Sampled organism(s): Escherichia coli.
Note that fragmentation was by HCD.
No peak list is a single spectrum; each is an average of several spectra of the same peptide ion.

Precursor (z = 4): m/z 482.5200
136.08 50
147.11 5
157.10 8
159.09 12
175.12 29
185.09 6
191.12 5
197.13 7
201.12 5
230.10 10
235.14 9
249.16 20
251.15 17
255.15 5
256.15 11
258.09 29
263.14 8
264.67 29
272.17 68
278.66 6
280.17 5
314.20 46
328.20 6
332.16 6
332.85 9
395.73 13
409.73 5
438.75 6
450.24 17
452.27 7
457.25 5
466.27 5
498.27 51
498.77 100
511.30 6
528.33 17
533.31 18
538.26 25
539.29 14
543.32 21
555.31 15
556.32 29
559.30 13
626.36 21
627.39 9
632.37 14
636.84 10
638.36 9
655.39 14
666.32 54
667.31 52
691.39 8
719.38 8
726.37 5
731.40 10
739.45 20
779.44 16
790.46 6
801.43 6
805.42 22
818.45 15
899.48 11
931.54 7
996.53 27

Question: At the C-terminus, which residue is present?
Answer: Arginine [R].

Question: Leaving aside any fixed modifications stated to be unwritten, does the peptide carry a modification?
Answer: Yep: carbamidomethylation on C10.

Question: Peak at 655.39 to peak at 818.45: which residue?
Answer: The two peaks differ by 163.06; this matches tyrosine (Y), residue mass 163.06.

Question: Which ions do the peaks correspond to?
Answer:
mz,ion
175.12,y1
272.17,y2
498.27,y4
626.36,y5
739.45,y6
899.48,y7
450.24,y7++
996.53,y8
498.77,y8++
332.85,y8+++
555.31,y9++
636.84,y10++
457.25,b4
556.32,b5
278.66,b5++
655.39,b6
328.20,b6++
818.45,b7
409.73,b7++
931.54,b8
466.27,b8++
255.15,y2-NH3
539.29,b5-NH3
638.36,b6-NH3
801.43,b7-NH3
528.33,a5
627.39,a6
790.46,a7
157.10,GV internal
230.10,PC[Carbamidomethyl]-CO internal
235.14,VY-CO internal
258.09,PC[Carbamidomethyl] internal
263.14,VY internal
136.08,imm Y

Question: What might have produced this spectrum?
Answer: KRDGVVYLPC[Carbamidomethyl]IKPEPR (prob. 99%)

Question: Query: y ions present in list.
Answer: y1, y2, y4, y5, y6, y7, y8, y9 and y10.